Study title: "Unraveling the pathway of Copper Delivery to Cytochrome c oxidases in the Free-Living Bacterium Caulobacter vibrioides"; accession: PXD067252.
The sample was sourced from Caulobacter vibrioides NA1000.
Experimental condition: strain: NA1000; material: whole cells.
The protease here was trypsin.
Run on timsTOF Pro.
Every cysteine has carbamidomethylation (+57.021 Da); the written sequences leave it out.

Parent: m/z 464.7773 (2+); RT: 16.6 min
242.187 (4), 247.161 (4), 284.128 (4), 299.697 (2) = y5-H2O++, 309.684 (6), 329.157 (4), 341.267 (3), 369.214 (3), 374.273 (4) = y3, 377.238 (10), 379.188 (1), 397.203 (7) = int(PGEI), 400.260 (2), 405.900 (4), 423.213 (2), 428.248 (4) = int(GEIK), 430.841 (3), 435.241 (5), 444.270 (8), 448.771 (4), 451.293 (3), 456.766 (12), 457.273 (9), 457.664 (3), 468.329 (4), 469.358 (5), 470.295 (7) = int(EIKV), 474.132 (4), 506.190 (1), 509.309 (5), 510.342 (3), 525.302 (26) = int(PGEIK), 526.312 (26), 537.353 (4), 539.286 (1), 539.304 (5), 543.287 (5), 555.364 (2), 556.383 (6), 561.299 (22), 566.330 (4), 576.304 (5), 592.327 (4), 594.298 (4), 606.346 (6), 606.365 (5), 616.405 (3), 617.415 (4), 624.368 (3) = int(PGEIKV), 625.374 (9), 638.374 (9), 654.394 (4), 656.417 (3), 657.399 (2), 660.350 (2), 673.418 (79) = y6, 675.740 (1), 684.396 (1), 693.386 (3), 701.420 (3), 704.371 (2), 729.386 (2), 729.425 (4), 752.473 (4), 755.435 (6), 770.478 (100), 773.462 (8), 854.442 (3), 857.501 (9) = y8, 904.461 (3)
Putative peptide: ASPGEIKVK (prob. 0.99)
Modifications: none; Precursor mass error: +1.2 ppm; Bond coverage: 3 of 8; From protein: DUF4198 domain-containing protein (CCNA_03157, A0A0H3CE32); Protein positions: 219-227; Species: Caulobacter vibrioides; Stretches of unproven order: S2-P3, G4-I6, K7-K9